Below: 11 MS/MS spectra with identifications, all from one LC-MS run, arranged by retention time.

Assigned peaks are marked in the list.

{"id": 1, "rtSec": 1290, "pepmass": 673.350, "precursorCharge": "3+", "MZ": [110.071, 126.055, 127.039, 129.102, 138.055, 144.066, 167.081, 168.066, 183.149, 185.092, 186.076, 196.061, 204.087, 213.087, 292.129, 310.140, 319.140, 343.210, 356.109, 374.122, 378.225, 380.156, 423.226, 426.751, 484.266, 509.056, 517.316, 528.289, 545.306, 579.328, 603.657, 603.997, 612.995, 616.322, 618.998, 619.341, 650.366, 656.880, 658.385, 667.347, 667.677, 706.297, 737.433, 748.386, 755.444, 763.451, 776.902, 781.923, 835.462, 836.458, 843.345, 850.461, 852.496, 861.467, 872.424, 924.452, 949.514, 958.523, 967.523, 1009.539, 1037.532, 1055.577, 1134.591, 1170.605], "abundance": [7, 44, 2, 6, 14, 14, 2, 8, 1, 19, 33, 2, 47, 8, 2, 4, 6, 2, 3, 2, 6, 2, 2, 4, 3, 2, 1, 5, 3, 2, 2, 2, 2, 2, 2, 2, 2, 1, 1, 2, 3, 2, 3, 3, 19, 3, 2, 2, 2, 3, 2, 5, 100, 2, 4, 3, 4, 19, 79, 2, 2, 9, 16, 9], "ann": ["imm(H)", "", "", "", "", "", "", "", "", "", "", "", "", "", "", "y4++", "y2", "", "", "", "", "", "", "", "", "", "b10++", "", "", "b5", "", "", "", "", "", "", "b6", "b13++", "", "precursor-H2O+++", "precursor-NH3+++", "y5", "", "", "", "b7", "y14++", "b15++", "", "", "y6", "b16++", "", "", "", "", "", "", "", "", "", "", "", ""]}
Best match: KAEHLAIKAAAAHSYHHY [highly likely]
Theoretical neutral mass: 2017.0282 Da
Source protein: Cuticle protein 65-like (LOC103514026, A0A1S3DAU1)
Stretches of unproven order: K1-H4, K8-A10, H17-Y18

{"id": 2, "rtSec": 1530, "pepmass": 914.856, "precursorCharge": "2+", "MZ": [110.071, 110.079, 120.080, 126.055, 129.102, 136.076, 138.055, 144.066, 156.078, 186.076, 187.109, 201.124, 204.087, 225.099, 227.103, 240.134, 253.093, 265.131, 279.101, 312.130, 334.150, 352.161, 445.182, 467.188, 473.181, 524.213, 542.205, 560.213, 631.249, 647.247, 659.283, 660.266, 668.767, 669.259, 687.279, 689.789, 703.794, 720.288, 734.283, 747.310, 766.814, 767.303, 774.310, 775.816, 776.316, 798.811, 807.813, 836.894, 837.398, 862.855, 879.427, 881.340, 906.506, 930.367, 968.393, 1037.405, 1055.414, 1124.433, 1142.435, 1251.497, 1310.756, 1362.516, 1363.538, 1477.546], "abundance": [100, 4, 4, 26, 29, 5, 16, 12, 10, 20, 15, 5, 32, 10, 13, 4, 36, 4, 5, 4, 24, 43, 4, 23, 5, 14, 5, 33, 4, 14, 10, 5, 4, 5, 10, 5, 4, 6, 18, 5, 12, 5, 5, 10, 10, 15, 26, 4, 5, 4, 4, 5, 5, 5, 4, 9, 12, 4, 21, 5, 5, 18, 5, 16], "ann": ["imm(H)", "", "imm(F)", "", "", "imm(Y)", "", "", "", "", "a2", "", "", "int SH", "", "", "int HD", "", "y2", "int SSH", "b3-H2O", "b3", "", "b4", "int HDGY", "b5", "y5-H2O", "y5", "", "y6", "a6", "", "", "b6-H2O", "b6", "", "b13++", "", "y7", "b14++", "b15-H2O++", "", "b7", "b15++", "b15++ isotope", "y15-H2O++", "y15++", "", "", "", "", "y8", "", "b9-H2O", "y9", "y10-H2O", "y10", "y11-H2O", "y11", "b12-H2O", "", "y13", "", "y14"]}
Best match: DVHDGYSSSFSSHSGME [almost certain]
Theoretical neutral mass: 1827.7006 Da
Source protein: Uncharacterized protein LOC103524398 (LOC103524398, A0A1S3DTJ3)
Stretches of unproven order: D1-V2, M16-E17

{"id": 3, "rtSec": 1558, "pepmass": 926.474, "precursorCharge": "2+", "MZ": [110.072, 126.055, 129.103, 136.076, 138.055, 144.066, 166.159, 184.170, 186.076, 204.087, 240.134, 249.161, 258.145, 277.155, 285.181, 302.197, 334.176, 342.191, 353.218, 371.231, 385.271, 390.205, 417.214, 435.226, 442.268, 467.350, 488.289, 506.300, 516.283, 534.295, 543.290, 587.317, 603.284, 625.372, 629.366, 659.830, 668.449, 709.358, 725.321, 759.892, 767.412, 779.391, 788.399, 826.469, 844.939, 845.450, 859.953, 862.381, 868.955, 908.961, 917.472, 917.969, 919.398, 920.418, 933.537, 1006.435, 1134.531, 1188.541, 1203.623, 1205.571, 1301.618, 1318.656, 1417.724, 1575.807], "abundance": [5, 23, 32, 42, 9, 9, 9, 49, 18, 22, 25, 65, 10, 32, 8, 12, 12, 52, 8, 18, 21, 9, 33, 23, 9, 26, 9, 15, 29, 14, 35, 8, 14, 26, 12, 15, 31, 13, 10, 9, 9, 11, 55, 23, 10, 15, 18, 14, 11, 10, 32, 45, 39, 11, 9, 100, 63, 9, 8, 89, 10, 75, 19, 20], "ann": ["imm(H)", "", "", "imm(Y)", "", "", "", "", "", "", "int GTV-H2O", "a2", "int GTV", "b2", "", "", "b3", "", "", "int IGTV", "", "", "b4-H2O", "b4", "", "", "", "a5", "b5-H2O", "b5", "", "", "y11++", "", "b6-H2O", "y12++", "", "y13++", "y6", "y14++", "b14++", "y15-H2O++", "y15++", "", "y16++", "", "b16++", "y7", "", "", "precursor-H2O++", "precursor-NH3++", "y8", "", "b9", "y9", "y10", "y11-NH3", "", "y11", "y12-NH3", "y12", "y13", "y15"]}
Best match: YIGTVLAKSGHRSYGQD [almost certain]
Theoretical neutral mass: 1850.9275 Da
Stretches of unproven order: R12-Y14, G15-Q16

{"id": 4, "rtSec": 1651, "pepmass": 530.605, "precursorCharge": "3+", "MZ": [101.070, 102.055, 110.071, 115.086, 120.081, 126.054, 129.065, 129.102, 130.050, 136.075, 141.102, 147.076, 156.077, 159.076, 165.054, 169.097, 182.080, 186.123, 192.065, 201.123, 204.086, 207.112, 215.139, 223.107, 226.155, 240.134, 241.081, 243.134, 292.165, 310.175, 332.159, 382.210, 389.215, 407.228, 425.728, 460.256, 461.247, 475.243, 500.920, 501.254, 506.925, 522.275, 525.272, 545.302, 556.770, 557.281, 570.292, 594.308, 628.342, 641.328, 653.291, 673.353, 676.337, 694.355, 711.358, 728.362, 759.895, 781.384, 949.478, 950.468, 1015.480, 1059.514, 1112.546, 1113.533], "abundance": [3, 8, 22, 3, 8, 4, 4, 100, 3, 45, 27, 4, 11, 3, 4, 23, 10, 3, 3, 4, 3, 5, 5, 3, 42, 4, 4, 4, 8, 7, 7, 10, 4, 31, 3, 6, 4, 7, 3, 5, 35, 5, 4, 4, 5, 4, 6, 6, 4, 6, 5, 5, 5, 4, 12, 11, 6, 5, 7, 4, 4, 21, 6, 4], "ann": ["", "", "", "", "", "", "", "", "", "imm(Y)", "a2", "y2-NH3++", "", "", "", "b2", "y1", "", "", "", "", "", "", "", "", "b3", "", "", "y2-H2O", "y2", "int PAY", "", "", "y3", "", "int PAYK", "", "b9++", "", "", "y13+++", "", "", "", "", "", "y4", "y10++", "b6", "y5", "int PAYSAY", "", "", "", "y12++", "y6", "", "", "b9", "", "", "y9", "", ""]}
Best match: APAYKPAYSAYPKY [almost certain]
Theoretical neutral mass: 1588.7926 Da
Source protein: Cuticle protein 7-like (LOC103507855, A0A1S3CYX2)
Stretches of unproven order: A7-Y8

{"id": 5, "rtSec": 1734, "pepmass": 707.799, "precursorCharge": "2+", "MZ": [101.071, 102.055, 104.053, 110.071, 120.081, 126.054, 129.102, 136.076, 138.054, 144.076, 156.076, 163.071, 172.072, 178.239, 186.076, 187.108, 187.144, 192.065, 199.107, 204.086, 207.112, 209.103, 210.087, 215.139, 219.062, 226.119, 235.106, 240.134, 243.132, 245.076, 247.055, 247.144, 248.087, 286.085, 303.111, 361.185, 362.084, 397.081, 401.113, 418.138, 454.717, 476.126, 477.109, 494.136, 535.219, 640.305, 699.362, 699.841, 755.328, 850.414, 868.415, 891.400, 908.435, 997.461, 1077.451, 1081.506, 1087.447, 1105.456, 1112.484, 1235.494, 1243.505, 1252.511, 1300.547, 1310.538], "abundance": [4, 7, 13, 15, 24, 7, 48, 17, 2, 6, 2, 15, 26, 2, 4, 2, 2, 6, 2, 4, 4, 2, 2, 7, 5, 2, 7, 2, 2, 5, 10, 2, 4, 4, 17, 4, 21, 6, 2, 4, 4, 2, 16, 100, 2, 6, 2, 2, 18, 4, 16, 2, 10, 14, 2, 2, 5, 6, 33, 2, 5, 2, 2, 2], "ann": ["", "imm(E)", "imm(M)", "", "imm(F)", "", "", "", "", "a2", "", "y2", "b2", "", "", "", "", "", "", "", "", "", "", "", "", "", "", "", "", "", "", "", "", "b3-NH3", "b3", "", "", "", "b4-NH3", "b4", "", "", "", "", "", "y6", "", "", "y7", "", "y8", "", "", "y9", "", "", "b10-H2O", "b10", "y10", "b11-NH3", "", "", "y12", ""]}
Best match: NGMDEIDRSSFSG [almost certain]
Theoretical neutral mass: 1413.5831 Da
Stretches of unproven order: R8-S10, S12-G13

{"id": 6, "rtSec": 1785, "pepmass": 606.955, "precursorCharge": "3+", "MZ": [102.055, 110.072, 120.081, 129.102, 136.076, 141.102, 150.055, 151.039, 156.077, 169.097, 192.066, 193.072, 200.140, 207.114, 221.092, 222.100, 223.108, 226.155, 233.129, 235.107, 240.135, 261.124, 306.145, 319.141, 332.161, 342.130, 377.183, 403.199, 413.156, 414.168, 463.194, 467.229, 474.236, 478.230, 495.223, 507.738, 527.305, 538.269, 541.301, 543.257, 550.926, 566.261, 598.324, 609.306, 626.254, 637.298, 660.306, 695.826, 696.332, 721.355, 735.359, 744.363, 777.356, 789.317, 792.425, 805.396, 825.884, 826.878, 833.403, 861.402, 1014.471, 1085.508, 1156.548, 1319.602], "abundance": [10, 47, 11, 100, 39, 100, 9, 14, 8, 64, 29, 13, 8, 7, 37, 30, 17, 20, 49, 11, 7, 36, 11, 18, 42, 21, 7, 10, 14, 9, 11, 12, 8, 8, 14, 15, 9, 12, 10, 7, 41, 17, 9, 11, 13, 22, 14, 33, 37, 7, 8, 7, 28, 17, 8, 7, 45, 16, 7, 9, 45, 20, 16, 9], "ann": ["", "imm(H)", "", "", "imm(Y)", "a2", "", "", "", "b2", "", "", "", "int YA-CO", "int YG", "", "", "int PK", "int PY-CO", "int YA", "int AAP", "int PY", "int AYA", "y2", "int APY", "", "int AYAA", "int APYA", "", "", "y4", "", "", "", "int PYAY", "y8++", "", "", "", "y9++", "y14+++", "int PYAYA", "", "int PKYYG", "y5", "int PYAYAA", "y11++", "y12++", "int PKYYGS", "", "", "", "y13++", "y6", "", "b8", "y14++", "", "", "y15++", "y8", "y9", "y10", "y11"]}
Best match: PAPYAYAAPKYYGSHY [almost certain]
Theoretical neutral mass: 1817.8413 Da
Stretches of unproven order: P9-K10, G13-S14, H15-Y16

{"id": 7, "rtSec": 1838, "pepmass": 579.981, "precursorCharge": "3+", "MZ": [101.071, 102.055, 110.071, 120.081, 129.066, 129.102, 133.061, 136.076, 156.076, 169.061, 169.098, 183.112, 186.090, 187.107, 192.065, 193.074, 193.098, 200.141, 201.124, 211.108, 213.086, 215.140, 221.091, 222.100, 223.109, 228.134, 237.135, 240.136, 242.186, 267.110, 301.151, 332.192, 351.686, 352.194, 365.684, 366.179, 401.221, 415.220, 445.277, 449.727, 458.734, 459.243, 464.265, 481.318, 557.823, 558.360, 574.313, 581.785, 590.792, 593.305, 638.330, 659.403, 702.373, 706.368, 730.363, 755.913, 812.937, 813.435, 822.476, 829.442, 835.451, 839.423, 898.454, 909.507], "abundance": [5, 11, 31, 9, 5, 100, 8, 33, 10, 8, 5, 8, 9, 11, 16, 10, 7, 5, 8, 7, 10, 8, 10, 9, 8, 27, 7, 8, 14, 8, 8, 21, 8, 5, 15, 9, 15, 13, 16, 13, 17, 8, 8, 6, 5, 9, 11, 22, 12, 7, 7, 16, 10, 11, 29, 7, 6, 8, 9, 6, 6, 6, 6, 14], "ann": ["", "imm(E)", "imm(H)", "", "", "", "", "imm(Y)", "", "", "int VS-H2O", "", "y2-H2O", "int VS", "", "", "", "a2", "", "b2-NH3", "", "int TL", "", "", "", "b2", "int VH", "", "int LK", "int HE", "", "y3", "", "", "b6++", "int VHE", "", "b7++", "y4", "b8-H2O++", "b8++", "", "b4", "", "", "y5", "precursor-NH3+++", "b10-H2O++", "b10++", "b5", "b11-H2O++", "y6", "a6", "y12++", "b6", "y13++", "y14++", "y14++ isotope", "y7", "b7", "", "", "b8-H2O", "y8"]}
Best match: LNVHEHVSYTLLKEG-[Amidated] [almost certain]
Theoretical neutral mass: 1736.9210 Da
Source protein: Succinate--CoA ligase [ADP-forming] subunit beta, mitochondrial (LOC103507361, A0A1S3CXT8)
Stretches of unproven order: K13-G15

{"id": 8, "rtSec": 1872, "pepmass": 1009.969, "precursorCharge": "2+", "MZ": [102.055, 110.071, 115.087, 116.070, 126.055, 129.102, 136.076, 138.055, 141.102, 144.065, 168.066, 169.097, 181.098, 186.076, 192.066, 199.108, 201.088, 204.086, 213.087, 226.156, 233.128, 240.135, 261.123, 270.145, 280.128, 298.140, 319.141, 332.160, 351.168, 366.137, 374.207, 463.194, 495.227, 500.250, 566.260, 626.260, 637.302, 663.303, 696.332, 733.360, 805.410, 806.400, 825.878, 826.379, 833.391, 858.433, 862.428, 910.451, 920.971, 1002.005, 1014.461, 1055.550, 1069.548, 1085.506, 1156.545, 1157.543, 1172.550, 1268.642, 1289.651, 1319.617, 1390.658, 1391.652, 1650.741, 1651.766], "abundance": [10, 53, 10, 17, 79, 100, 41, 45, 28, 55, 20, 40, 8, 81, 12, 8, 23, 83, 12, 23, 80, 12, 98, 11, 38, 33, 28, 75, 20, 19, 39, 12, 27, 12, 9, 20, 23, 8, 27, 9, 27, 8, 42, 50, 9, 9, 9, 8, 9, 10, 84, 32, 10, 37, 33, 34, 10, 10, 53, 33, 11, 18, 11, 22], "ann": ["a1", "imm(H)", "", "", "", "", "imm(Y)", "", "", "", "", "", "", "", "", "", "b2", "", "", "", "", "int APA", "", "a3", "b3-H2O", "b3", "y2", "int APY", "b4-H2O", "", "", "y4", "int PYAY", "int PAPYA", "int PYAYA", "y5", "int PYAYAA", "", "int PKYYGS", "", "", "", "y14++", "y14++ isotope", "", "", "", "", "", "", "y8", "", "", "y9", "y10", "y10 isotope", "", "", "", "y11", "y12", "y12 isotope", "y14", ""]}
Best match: EAPAPYAYAAPKYYGSHY [almost certain]
Theoretical neutral mass: 2017.9210 Da
Source protein: Pupal cuticle protein-like (LOC103514032, A0A1S4EH50)
Stretches of unproven order: E1-A2, P5-Y6, P11-Y13, G15-S16, H17-Y18

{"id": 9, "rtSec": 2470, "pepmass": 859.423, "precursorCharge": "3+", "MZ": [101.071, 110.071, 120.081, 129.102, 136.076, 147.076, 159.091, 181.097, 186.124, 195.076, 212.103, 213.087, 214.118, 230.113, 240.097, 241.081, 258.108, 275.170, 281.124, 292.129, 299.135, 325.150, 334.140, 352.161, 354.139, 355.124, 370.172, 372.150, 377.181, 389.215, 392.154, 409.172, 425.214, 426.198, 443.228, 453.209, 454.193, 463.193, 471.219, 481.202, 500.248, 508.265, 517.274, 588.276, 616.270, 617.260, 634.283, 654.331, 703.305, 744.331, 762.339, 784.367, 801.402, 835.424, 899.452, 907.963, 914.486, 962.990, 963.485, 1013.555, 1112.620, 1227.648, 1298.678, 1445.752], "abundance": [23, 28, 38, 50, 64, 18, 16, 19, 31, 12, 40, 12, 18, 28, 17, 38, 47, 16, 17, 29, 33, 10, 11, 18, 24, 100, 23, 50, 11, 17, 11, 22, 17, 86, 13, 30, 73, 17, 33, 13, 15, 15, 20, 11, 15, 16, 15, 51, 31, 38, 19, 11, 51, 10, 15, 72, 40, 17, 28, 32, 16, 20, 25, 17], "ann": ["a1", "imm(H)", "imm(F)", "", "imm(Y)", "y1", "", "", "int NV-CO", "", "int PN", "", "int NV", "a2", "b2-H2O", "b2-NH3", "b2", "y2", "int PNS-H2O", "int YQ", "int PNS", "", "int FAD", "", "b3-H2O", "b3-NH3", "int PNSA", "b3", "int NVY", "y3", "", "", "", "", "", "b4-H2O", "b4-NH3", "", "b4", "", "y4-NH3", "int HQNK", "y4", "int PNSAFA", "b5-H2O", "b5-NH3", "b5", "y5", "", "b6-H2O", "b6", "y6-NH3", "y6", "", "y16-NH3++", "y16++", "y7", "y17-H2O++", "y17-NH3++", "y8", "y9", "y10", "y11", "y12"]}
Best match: QENVYQPNSAFADVVIFHQNKQ [almost certain]
Theoretical neutral mass: 2575.2455 Da
Stretches of unproven order: Q1-E2, P7-A10

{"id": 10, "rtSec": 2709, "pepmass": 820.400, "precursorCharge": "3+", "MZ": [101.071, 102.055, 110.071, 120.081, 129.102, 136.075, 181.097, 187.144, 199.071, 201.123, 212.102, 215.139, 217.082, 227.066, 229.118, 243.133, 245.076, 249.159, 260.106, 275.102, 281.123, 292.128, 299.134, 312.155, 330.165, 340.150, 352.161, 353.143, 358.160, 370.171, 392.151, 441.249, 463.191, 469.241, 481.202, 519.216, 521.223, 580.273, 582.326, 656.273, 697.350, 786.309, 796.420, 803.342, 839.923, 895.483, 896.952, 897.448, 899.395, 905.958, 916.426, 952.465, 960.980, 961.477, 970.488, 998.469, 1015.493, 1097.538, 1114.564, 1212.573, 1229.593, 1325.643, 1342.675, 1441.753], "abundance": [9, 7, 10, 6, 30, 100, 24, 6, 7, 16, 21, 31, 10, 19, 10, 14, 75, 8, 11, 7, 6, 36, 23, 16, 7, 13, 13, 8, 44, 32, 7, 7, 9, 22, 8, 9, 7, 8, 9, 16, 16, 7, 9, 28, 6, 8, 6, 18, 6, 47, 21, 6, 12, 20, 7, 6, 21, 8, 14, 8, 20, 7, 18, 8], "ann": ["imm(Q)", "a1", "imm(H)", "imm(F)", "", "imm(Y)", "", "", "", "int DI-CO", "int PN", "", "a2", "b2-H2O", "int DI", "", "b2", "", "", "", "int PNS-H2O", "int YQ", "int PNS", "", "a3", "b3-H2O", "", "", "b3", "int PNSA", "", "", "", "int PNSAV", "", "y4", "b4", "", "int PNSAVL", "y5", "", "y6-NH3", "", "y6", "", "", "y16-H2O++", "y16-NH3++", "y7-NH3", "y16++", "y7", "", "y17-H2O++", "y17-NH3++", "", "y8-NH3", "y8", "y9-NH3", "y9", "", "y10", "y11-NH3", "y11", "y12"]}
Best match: EDIYQPNSAVLDVVIFHRDDN [almost certain]
Theoretical neutral mass: 2458.1765 Da
Source protein: Allergen Cr-PI (LOC103514781, A0A1S4EI64)
Stretches of unproven order: E1-D2, P6-A9, R18-N21

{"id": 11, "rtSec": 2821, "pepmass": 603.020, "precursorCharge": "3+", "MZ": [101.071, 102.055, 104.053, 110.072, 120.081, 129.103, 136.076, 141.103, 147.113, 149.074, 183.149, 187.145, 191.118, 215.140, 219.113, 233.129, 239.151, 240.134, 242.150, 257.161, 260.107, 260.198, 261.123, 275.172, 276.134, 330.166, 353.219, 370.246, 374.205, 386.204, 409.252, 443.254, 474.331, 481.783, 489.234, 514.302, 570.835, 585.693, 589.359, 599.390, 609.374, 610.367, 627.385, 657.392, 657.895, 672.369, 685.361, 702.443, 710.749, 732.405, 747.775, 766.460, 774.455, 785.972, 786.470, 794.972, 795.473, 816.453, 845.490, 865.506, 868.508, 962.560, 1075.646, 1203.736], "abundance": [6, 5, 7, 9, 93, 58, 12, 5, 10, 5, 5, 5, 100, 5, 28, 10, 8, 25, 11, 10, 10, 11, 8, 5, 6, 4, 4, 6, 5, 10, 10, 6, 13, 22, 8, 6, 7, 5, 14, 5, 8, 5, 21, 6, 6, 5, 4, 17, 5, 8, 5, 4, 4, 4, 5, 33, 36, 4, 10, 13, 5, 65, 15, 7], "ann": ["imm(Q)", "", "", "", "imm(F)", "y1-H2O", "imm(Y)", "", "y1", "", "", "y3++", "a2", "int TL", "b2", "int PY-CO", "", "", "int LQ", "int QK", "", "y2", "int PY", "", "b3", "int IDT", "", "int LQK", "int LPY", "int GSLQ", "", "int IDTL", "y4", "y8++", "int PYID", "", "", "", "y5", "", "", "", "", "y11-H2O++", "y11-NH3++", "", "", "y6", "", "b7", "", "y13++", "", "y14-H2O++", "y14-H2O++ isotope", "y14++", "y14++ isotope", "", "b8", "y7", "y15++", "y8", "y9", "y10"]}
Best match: AFGSLQKLPYIDTLLK [almost certain]
Theoretical neutral mass: 1806.0291 Da
Source protein: Cytochrome b-c1 complex subunit 2, mitochondrial (LOC103510564, A0A3Q0J125)
Stretches of unproven order: S4-Q6

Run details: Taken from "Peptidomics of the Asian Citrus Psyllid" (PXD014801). The sample is from Diaphorina citri. Was there a digestion step? No, the peptides were measured without protease treatment. For these measurements the instrument was Orbitrap Fusion Lumos.